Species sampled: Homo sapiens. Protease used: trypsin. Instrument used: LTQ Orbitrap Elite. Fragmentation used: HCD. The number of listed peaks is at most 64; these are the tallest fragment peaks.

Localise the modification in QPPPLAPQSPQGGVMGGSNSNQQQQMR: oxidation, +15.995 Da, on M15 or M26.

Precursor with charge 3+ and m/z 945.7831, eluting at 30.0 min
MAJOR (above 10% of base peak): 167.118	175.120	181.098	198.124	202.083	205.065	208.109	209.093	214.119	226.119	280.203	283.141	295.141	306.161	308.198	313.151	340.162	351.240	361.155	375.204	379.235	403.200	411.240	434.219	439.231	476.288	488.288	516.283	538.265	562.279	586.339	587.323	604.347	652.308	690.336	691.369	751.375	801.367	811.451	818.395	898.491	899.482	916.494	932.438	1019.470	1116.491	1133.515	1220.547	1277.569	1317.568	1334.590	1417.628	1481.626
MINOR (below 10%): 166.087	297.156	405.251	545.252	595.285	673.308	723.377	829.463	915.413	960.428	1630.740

On the basis of y3 at 434.219, y4 at 562.279 and y12 at 1334.590, the site that fits is M15, not M26. The modification lies on M15, hence QPPPLAPQSPQGGVM[Oxidation]GGSNSNQQQQMR.

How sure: very strong
Peak labels:
- y1, 175.120
- a2, 198.124
- internal SN, 202.083
- internal M[Oxidation]G, 205.065
- b2-H2O, 208.109
- b2-NH3, 209.093
- internal GGV, 214.119
- b2, 226.119
- internal PQG, 283.141
- internal PQS-H2O, 295.141
- internal APQ, 297.156
- y2, 306.161
- internal PPL, 308.198
- internal PQS, 313.151
- internal PQGG, 340.162
- internal GGVM[Oxidation], 361.155
- internal PPLA, 379.235
- b4-NH3, 403.200
- internal PPPL, 405.251
- y3, 434.219
- internal PQGGV, 439.231
- internal PPPLA, 476.288
- b5-NH3, 516.283
- internal PQSPQ, 538.265
- y4-NH3, 545.252
- y4, 562.279
- b6-H2O, 586.339
- b6-NH3, 587.323
- internal PQSPQG, 595.285
- b6, 604.347
- y5-NH3, 673.308
- y5, 690.336
- y6-NH3, 801.367
- b8-H2O, 811.451
- y6, 818.395
- b8, 829.463
- y7-NH3, 915.413
- b9, 916.494
- y7, 932.438
- y18++, 960.428
- y8, 1019.470
- y21++, 1116.491
- y9, 1133.515
- y10, 1220.547
- y11, 1277.569
- y12-NH3, 1317.568
- y12, 1334.590
- y13-CH4SO, 1417.628
- y13, 1481.626
- y16-CH4SO, 1630.740